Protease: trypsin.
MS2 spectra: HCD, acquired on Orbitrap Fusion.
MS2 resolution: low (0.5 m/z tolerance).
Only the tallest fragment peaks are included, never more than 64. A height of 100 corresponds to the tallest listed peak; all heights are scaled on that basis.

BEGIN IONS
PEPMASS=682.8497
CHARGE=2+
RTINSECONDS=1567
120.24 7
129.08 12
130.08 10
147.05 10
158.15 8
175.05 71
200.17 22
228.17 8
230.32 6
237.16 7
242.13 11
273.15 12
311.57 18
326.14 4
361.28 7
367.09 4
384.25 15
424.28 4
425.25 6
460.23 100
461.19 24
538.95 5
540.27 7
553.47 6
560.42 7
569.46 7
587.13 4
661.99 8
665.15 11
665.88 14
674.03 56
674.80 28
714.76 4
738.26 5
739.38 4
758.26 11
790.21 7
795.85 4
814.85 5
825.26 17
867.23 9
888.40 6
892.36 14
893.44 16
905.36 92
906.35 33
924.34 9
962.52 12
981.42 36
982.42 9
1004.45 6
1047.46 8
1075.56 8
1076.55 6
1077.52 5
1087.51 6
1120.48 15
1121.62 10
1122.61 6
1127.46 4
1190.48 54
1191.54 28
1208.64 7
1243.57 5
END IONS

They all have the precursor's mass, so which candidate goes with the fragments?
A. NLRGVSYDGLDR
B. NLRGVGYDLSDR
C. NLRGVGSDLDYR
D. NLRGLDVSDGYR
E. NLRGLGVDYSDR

A. Matched fragment ions of the b and y series: 15 for A, 10 for B, 9 for C, 7 for D and 10 for E.

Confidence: 99%
Fragment annotation:
y1-NH3	158.15
y1	175.05
a2	200.17
b2	228.17
y2-NH3	273.15
b3-NH3	367.09
b3	384.25
b4-NH3	424.28
y4	460.23
y4 isotope	461.19
b5	540.27
y10^2+	569.46
p-H2O^2+	674.03
y6	738.26
y7	825.26
b8-NH3	888.40
b8	905.36
b8 isotope	906.35
y8	924.34
b9	962.52
y9	981.42
y9 isotope	982.42
a10	1047.46
b10	1075.56
b10 isotope	1076.55
y10-NH3	1120.48
y10-NH3 isotope	1121.62
b11	1190.48
b11 isotope	1191.54